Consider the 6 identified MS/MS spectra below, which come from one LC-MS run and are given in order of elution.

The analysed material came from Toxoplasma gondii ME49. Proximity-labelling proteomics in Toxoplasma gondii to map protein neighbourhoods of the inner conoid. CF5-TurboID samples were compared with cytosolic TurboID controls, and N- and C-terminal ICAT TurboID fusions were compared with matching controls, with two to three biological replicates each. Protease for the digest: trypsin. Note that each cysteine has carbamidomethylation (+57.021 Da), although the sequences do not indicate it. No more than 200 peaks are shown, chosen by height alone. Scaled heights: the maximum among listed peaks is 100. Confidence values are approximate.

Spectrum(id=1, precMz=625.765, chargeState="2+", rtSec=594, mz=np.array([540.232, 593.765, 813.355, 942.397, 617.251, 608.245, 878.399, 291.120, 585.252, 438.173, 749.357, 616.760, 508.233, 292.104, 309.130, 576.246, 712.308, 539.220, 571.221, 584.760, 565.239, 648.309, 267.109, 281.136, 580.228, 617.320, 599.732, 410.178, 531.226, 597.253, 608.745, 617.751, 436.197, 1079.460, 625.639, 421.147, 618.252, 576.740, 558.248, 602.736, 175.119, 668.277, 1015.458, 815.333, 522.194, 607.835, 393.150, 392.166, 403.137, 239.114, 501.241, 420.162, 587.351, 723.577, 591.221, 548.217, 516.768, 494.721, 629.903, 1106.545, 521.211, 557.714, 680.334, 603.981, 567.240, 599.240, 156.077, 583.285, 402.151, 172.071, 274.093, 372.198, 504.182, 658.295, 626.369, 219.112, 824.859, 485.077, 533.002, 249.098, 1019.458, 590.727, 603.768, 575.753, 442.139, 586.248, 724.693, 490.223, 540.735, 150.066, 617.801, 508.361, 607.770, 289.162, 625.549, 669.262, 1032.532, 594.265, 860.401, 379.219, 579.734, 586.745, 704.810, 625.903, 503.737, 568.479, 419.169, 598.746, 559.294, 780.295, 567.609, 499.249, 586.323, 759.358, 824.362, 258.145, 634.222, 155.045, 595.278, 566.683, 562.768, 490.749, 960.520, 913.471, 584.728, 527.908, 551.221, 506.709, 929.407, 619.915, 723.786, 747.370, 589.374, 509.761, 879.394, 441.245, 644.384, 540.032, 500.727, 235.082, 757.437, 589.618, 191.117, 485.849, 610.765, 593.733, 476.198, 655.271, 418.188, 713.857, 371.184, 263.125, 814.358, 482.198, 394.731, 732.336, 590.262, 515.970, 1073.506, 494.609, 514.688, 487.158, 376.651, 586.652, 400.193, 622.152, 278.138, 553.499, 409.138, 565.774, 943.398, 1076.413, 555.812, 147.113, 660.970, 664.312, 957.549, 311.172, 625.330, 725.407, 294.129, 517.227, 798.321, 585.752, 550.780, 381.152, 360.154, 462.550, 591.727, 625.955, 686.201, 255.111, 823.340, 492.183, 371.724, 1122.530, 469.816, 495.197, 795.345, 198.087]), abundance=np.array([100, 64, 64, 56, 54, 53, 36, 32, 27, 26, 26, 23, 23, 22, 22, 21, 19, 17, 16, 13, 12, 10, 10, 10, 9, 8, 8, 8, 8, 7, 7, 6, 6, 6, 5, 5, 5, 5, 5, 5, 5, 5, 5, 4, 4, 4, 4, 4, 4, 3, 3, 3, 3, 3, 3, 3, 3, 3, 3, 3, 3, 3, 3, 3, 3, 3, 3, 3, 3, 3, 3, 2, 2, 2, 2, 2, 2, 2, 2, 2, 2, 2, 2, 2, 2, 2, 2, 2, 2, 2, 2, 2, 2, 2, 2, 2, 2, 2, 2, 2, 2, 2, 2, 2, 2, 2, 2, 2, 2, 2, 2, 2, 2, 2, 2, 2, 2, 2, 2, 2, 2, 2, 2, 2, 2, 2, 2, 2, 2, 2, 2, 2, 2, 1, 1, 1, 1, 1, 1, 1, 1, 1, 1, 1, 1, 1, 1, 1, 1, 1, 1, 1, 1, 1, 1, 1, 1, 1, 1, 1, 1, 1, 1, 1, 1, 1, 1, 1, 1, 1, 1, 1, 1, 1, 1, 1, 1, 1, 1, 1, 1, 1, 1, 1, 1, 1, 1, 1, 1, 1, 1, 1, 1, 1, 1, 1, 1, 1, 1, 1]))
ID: GNHETFEM(ox)NR (very high, 99%)
Modified residues: oxidation on M8
Formula: C50H75N17O19S
Protein match: Serine/threonine-protein phosphatase T (TGME49_312200, A0A125YH76)
Neutral mass: 1249.515 Da
Ion assignments:
* 155.045 = b2-NH3
* 172.071 = b2
* 175.119 = y1
* 239.114 = internal HE-CO
* 249.098 = internal HE-H2O
* 267.109 = internal HE
* 281.136 = a3
* 289.162 = y2
* 291.120 = b3-H2O
* 292.104 = b3-NH3
* 309.130 = b3
* 372.198 = y3-CH4SO
* 381.152 = internal NHE
* 410.178 = a4
* 418.188 = y3-H2O
* 419.169 = y3-NH3
* 420.162 = b4-H2O
* 421.147 = b4-NH3
* 436.197 = y3
* 438.173 = b4
* 482.198 = internal NHET
* 501.241 = y4-CH4SO
* 508.233 = y8-CH4SO^2
* 521.211 = b5-H2O
* 522.194 = b5-NH3
* 531.226 = y8-H2O^2
* 539.220 = b5
* 540.232 = y8^2
* 540.735 = y8^2 M+1
* 548.217 = y4-NH3
* 565.239 = y4
* 593.765 = precursor-CH4SO^2
* 594.265 = precursor-CH4SO^2 M+1
* 597.253 = y9^2
* 616.760 = precursor-H2O^2
* 617.251 = precursor-NH3^2
* 617.751 = precursor-NH3^2 M+1
* 618.252 = precursor-NH3^2 M+2
* 648.309 = y5-CH4SO
* 668.277 = b6-H2O
* 669.262 = b6-NH3
* 712.308 = y5
* 749.357 = y6-CH4SO
* 795.345 = y6-H2O
* 813.355 = y6
* 814.358 = y6 M+1
* 815.333 = b7
* 878.399 = y7-CH4SO
* 942.397 = y7
* 943.398 = y7 M+1
* 1015.458 = y8-CH4SO
* 1076.413 = b9
* 1079.460 = y8

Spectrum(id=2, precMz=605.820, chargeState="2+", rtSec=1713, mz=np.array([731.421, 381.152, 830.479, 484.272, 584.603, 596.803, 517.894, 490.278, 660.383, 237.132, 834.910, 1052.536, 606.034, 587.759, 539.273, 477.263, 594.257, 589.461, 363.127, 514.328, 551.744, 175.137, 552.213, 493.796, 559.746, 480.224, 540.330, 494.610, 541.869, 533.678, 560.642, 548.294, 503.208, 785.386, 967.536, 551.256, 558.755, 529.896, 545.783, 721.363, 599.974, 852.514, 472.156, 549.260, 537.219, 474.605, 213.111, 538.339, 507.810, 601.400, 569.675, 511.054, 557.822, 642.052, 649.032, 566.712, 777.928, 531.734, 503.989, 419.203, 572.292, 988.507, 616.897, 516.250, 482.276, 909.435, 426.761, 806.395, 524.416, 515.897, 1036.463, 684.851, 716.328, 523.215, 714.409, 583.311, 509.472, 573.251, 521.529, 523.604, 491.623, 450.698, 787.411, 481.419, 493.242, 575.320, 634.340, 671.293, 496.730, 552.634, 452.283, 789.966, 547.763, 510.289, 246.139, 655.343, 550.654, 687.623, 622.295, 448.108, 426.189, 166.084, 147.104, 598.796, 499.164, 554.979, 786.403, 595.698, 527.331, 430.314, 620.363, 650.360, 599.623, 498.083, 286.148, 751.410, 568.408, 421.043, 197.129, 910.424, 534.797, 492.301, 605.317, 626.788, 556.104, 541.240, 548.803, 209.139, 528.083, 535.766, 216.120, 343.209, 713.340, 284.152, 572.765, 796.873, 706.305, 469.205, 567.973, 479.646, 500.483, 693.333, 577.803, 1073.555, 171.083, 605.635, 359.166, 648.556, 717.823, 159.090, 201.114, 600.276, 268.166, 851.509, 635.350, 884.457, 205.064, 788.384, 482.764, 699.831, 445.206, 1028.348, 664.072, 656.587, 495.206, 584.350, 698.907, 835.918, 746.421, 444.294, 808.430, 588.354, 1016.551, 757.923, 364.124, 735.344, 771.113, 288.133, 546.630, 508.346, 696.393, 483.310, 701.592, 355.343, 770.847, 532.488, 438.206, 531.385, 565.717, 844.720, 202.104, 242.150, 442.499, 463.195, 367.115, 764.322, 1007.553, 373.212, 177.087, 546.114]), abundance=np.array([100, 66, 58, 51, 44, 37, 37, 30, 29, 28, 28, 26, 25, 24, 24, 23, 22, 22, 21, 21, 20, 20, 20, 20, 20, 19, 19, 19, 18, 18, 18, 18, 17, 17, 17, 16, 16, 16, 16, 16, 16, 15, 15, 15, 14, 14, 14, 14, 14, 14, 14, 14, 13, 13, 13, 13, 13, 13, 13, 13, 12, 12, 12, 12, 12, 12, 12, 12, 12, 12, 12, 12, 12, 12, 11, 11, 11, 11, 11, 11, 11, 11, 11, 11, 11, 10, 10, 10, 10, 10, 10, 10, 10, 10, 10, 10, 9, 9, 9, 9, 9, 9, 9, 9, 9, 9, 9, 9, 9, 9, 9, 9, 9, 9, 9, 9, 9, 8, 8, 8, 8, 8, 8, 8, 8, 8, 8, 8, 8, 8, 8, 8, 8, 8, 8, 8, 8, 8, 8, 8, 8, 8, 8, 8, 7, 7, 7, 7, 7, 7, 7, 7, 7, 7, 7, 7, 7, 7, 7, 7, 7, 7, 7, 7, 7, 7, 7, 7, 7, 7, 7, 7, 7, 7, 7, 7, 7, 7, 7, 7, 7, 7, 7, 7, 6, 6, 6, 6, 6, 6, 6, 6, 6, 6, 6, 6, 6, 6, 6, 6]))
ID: DQHVAAVFPAR (very high, 99%)
Modified residues: none
Formula: C54H83N17O15
Protein match: Corepressor complex CRC230 (CRC230, S8EVD3)
Neutral mass: 1209.625 Da
Ion assignments:
* 242.150 = internal VAA
* 343.209 = y3
* 364.124 = b3-NH3
* 381.152 = b3
* 463.195 = b4-NH3
* 480.224 = b4
* 484.272 = y9^2
* 490.278 = y4
* 551.256 = b5
* 622.295 = b6
* 660.383 = y6
* 721.363 = b7
* 731.421 = y7

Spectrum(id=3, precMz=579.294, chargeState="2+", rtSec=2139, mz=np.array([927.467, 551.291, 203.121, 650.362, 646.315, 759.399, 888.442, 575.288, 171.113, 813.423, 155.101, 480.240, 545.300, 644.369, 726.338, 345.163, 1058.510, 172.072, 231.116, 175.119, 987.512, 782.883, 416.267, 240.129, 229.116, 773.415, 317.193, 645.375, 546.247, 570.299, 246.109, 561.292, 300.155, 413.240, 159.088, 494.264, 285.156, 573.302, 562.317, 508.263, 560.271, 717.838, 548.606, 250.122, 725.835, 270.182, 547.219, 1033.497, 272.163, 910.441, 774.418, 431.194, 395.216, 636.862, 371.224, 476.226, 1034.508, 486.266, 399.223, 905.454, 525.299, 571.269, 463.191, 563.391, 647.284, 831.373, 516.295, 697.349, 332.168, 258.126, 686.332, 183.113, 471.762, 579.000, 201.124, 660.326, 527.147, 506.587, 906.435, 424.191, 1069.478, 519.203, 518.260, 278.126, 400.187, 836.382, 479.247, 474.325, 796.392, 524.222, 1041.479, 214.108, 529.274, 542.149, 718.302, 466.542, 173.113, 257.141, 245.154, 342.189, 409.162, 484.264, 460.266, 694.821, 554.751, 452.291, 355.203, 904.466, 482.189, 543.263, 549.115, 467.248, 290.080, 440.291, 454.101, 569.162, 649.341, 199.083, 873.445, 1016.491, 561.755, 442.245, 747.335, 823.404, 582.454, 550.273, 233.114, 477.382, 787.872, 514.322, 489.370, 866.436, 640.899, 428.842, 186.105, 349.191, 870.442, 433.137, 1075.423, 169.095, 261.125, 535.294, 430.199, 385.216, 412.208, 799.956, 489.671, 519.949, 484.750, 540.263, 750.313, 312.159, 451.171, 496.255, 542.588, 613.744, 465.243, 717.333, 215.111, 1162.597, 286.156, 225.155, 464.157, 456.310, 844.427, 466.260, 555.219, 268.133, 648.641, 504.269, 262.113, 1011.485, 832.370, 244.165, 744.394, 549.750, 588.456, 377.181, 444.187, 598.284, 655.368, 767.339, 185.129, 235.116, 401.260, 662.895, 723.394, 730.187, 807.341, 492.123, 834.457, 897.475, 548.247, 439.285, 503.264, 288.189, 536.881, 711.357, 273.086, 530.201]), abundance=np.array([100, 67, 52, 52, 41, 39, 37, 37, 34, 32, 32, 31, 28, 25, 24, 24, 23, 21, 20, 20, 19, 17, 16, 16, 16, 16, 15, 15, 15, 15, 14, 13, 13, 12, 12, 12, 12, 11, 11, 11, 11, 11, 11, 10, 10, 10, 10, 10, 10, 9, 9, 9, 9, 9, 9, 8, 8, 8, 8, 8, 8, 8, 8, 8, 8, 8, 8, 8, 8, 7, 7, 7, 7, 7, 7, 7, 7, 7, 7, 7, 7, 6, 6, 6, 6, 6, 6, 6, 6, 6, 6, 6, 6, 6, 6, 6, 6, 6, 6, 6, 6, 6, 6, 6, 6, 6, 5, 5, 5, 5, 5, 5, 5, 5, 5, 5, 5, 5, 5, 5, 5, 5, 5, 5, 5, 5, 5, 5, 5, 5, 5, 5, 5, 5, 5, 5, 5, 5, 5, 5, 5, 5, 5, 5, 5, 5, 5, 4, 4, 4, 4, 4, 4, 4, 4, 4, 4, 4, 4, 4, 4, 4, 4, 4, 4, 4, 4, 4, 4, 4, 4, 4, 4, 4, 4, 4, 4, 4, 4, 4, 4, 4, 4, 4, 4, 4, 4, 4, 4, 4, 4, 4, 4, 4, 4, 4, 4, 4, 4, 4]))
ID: VMNYVAYAAR (very high, 99%)
Modified residues: none
Formula: C52H80N14O14S
Protein match: Alba 1 (TGME49_221380, S8GTT2)
Neutral mass: 1156.573 Da
Ion assignments:
* 175.119 = y1
* 203.121 = a2
* 231.116 = b2
* 317.193 = y3
* 377.181 = internal NYV
* 551.291 = y5
* 650.362 = y6
* 796.392 = y7-NH3
* 813.423 = y7
* 910.441 = y8-NH3
* 927.467 = y8
* 1041.479 = y9-NH3
* 1058.510 = y9
Probably mixed in: GNLCEKEMEVEQLR, charge 3, m/z 578.94; its peaks: b2 172.072, b3 285.156, y4 545.300, y5 644.369, y6 773.415, y8 1033.497

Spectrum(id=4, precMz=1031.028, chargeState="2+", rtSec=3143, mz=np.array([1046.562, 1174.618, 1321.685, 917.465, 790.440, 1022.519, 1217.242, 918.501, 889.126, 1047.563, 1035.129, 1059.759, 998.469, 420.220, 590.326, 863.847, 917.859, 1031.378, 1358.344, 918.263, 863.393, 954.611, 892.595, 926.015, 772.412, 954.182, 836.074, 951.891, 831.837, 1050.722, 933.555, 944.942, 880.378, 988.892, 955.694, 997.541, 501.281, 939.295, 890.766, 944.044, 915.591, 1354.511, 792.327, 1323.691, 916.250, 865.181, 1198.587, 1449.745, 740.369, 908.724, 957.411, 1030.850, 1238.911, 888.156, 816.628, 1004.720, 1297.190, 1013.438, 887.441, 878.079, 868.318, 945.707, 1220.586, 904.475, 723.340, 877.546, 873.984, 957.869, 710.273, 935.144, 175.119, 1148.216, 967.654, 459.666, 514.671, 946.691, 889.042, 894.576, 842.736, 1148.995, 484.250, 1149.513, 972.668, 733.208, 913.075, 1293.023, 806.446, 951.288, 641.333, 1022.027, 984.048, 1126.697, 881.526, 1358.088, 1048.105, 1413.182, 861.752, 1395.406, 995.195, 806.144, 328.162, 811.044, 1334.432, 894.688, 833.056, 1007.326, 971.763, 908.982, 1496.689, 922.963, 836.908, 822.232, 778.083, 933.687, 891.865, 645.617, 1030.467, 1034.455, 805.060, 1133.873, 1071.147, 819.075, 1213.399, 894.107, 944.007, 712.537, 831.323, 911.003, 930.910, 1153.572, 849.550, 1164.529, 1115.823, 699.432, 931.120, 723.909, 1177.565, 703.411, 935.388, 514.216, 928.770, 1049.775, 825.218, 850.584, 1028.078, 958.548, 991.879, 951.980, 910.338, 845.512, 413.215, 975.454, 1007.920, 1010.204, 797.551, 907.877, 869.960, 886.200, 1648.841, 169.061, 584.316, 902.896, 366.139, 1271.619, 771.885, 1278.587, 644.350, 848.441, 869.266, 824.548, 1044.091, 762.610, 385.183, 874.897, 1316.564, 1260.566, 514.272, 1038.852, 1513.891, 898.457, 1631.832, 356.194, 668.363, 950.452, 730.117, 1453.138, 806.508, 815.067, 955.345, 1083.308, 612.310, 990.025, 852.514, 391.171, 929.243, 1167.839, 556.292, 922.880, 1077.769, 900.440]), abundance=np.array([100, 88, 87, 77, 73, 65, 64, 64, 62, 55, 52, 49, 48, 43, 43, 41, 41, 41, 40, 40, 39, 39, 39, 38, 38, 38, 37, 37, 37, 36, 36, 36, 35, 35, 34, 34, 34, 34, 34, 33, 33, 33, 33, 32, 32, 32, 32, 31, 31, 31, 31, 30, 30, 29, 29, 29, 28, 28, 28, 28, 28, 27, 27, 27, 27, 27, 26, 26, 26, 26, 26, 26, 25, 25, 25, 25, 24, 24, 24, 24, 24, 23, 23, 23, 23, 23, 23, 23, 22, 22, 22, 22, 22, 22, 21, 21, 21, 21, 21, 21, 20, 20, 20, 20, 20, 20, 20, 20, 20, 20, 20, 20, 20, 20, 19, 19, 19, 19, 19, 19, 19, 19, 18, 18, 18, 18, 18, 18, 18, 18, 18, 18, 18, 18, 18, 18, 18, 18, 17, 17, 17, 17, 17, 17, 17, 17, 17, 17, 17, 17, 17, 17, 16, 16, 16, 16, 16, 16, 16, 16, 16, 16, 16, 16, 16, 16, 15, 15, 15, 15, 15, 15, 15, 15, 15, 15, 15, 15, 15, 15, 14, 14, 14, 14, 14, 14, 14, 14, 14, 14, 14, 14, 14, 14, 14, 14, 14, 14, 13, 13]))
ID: AGVGGAAQQFQGAGASLGLGTSR (very high, 99%)
Modified residues: none
Formula: C86H141N29O30
Protein match: Periodic tryptophan protein PWP2, putative (TGME49_295680, A0A125YFJ2)
Neutral mass: 2060.041 Da
Ion assignments:
* 175.119 = y1
* 328.162 = internal AQQ
* 413.215 = b6
* 420.220 = y4
* 484.250 = b7
* 584.316 = a8
* 590.326 = y6
* 612.310 = b8
* 703.411 = y7
* 723.340 = b9-NH3
* 740.369 = b9
* 790.440 = y8
* 887.441 = b10
* 917.465 = y20^2
* 918.501 = y10
* 998.469 = b11-NH3
* 1022.027 = precursor-H2O^2
* 1022.519 = precursor-NH3^2
* 1046.562 = y12
* 1047.563 = y12 M+1
* 1174.618 = y13
* 1271.619 = b15
* 1321.685 = y14
* 1449.745 = y15
* 1648.841 = y17

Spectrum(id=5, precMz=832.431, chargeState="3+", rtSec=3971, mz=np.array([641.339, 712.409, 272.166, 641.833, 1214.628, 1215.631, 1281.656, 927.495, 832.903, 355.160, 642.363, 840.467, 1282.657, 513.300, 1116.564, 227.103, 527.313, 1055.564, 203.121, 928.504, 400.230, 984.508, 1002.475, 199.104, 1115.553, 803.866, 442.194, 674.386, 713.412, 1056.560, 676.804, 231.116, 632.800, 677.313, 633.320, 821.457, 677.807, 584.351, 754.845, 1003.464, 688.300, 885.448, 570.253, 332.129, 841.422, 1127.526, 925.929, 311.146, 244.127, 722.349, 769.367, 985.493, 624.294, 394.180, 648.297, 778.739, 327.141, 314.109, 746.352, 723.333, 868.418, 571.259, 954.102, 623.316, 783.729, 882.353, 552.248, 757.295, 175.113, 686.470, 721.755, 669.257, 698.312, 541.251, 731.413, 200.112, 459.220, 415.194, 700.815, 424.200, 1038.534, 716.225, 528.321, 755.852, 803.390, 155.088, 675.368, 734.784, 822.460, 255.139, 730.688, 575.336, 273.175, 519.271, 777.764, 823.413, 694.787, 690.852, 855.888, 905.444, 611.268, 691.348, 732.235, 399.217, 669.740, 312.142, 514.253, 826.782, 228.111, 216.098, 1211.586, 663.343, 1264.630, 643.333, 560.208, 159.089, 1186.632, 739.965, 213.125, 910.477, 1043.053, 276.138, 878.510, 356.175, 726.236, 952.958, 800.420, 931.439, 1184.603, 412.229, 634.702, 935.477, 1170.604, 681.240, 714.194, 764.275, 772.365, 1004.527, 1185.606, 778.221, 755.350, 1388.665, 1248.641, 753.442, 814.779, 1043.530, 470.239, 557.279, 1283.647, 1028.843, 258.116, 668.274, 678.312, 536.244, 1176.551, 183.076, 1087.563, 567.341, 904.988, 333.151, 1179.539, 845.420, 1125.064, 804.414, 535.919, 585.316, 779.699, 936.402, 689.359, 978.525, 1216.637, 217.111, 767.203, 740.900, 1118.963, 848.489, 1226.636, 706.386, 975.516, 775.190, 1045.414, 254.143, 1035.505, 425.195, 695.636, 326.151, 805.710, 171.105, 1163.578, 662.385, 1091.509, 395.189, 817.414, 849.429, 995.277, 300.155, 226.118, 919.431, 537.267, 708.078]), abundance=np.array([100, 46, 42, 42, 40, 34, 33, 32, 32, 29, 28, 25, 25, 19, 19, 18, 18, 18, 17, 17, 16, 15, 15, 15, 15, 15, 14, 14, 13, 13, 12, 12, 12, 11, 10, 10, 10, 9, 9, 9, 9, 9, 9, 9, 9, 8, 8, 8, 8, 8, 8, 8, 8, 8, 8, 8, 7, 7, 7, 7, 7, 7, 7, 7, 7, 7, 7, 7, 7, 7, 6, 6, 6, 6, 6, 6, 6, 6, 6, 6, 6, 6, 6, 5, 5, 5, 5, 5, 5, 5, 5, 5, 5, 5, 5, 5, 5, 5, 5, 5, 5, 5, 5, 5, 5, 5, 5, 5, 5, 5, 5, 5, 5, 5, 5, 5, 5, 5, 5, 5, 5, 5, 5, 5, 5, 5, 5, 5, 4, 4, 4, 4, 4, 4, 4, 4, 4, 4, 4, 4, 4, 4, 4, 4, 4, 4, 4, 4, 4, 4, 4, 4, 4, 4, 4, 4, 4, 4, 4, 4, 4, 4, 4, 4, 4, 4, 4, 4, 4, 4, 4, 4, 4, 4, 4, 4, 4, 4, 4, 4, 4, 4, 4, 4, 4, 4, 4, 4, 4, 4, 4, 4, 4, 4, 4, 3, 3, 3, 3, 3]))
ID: MVYFFKDALVPEQSQAGALQPR (very high, 99%)
Modified residues: none
Formula: C114H175N29O32S
Protein match: STEEP1 domain-containing protein (TGME49_269410, S8EY60)
Neutral mass: 2494.271 Da
Ion assignments:
* 203.121 = a2
* 231.116 = b2
* 300.155 = internal DAL
* 355.160 = internal PEQ
* 394.180 = b3
* 400.230 = y3
* 412.229 = y8-NH3^2
* 415.194 = internal QSQA
* 442.194 = internal PEQS
* 519.271 = y10-H2O^2
* 541.251 = b4
* 557.279 = internal VYFF
* 570.253 = internal PEQSQ
* 584.351 = y5
* 712.409 = y7
* 713.412 = y7 M+1
* 840.467 = y8
* 910.477 = y9-NH3
* 927.495 = y9
* 928.504 = y9 M+1
* 931.439 = b7
* 1002.475 = b8
* 1038.534 = y10-NH3
* 1043.053 = y19-NH3^2
* 1055.564 = y10
* 1056.560 = y10 M+1
* 1087.563 = a9
* 1115.553 = b9
* 1116.564 = b9 M+1
* 1184.603 = y11
* 1185.606 = y11 M+1
* 1186.632 = a10
* 1214.628 = b10
* 1215.631 = b10 M+1
* 1216.637 = b10 M+2
* 1264.630 = y12-NH3
* 1281.656 = y12
* 1282.657 = y12 M+1

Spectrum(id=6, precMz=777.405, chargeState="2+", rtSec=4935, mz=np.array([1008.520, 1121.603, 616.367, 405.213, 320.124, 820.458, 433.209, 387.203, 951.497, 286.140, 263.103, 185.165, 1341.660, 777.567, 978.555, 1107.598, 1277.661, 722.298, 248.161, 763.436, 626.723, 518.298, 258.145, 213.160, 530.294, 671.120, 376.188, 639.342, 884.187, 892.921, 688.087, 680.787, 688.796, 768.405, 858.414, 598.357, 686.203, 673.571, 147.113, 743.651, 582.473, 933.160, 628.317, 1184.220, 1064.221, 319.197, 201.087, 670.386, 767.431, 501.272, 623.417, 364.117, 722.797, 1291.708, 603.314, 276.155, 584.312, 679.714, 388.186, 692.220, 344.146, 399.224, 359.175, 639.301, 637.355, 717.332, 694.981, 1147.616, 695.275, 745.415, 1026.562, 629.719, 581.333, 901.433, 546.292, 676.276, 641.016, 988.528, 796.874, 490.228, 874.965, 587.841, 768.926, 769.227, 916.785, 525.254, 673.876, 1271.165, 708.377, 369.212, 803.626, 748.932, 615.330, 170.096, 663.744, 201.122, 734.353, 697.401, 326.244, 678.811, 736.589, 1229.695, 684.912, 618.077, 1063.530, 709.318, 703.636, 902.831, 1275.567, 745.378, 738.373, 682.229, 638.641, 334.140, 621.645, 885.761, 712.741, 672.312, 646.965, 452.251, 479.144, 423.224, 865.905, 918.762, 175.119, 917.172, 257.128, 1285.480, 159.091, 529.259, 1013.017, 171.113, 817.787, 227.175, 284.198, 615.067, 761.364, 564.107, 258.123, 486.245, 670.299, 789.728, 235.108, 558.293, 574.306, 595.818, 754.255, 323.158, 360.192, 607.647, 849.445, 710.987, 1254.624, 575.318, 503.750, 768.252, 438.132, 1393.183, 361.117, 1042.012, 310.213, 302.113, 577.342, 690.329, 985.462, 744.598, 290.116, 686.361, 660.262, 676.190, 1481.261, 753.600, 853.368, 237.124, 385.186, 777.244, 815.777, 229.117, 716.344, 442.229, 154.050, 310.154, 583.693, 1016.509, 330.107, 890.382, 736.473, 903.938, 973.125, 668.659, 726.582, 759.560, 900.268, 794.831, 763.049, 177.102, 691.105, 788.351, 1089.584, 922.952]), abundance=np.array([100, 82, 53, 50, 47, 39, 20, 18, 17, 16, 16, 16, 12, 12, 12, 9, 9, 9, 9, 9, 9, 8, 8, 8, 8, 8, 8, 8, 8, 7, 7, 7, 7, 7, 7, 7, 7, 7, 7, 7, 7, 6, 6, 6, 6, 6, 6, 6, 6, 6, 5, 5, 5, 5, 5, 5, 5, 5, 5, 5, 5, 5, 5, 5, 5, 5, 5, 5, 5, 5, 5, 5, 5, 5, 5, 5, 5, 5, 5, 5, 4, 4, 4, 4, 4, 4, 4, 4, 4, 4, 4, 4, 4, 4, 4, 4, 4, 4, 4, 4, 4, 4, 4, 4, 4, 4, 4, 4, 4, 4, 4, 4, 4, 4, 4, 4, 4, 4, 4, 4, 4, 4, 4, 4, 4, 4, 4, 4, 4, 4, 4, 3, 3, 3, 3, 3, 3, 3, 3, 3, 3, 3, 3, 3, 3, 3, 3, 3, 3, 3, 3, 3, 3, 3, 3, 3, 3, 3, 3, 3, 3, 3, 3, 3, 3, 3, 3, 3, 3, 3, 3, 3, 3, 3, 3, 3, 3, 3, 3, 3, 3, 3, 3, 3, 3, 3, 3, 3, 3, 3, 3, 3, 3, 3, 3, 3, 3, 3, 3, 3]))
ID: FDGILGMGFPSLATK (very high, 99%)
Modified residues: none
Formula: C72H112N16O20S
Neutral mass: 1552.795 Da
Ion assignments:
* 147.113 = y1
* 171.113 = internal GI
* 201.122 = internal SL
* 227.175 = internal IL
* 235.108 = a2
* 248.161 = y2
* 263.103 = b2
* 284.198 = internal GIL
* 286.140 = internal DGI
* 302.113 = b3-H2O
* 319.197 = y3
* 320.124 = b3
* 359.175 = internal LGMG
* 369.212 = internal PSLA
* 399.224 = internal DGIL
* 405.213 = a4
* 433.209 = b4
* 518.298 = a5
* 546.292 = b5
* 575.318 = a6
* 598.357 = y6-H2O
* 603.314 = b6
* 616.367 = y6
* 637.355 = y13-H2O^2
* 716.344 = b7-H2O
* 734.353 = b7
* 763.436 = y7
* 768.405 = precursor-H2O^2
* 820.458 = y8
* 951.497 = y9
* 1008.520 = y10
* 1121.603 = y11
* 1291.708 = y13